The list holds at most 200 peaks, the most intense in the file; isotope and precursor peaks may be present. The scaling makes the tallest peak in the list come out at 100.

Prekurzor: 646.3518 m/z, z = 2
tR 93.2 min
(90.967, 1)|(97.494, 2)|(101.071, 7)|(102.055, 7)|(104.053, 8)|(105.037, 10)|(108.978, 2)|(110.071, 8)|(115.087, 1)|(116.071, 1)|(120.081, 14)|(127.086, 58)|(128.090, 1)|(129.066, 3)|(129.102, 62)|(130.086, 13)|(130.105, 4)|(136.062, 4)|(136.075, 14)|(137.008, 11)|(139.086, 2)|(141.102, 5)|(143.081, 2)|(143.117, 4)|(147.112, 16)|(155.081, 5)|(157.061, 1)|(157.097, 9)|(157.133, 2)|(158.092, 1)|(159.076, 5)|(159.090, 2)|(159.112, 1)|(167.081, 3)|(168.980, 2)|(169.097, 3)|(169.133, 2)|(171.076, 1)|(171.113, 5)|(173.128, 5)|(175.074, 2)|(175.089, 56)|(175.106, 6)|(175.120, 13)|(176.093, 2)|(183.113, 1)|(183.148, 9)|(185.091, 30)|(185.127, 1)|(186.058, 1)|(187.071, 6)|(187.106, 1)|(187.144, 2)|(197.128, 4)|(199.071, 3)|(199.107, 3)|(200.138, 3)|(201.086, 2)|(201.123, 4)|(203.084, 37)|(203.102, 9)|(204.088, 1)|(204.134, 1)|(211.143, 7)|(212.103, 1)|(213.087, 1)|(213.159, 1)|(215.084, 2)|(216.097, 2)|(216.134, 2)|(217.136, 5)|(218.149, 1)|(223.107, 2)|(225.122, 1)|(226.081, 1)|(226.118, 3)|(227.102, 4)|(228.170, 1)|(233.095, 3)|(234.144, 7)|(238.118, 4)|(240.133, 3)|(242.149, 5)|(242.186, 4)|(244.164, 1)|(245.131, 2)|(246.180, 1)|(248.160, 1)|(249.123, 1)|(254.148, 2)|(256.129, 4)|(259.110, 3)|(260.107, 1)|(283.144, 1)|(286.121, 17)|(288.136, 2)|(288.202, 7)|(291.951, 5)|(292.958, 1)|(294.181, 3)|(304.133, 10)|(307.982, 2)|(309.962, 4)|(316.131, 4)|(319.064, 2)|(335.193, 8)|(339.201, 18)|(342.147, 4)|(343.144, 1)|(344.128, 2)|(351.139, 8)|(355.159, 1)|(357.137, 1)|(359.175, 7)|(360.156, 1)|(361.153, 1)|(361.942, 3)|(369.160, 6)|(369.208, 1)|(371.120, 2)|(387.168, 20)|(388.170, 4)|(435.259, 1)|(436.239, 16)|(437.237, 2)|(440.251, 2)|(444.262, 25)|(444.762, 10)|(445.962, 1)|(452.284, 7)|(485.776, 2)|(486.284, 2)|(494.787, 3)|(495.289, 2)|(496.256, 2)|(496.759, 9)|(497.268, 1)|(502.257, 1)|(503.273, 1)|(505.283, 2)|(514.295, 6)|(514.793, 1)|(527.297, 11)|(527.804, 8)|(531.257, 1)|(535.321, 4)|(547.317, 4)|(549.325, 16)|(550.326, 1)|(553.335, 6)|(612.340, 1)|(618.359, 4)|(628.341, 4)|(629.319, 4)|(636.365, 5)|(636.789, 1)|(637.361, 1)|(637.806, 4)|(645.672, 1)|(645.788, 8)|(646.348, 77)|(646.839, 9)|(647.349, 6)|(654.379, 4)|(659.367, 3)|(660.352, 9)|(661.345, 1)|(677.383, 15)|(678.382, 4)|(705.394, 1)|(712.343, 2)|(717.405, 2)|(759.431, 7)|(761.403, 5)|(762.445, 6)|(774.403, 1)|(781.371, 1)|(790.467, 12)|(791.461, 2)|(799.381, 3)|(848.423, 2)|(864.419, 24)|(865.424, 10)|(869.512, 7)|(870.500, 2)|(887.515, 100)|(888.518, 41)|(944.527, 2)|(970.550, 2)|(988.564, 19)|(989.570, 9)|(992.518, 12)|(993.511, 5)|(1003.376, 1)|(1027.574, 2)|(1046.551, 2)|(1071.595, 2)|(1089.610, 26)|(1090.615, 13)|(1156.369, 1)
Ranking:
- AMTTPLQLTTSK | 99%
Elemental formula: C55H98N14O19S | Precursor mass error: +2.9 ppm | Matched intensity: 59% | Bond coverage: 10 of 11 | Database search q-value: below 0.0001
Assigned peaks: y8 (887.515) | precursor²⁺ (646.348) | y1-H2O (129.102) | a2 (175.089) | y8 iso1 (888.518) | b2 (203.084) | int. TT-H2O (185.091) | y10 (1089.610) | y8²⁺ (444.262) | b4-H2O (387.168) | y9 (988.564) | int. PLQ (339.201) | b3-H2O (286.121) | y4 (436.239) | y1 (147.112) | y5 (549.325) | y6 (677.383) | y10 iso1 (1090.615) | y1-NH3 (130.086) | y7 (790.467) | b3 (304.133) | y8²⁺ iso1 (444.762) | int. PL-CO (183.148) | y9 iso1 (989.570) | int. TT (203.102) | y6-NH3 (660.352) | M immonium (104.053) | y3 (335.193) | Q immonium (101.071) | int. PLQL (452.284) | y8-H2O (869.512) | int. PL (211.143) | y2 (234.144) | int. PLQLT (553.335) | int. TT-CO (175.106) | int. LQ (242.149) | int. TP-CO (171.113) | b4-H2O iso1 (388.170) | y6 iso1 (678.382) | y1-H2O iso1 (130.105) | int. PLQLTT (654.379) | y6-H2O (659.367) | y9²⁺ (494.787) | int. TP (199.107) | int. MT (233.095) | int. MT-H2O (215.084) | y8-NH3 (870.500) | y10-H2O (1071.595) | int. TPLQ (440.251) | y9-H2O (970.550) | y2-H2O (216.134) | y9²⁺ iso1 (495.289) | y9-H2O²⁺ (485.776) | a2 iso1 (176.093) | y5 iso1 (550.326) | y8-H2O²⁺ (435.259) | b2 iso1 (204.088)

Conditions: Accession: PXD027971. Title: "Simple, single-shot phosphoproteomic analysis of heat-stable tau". Species listed for the study: Macaca mulatta and Rattus norvegicus. Conditions of this sample: material: dorsolateral prefrontal cortex; time: 28.6 years of age; age group: aged; extract: heat-stable fraction, total lysate (unenriched). Protease used: trypsin. The experiment used Q Exactive as its mass spectrometer.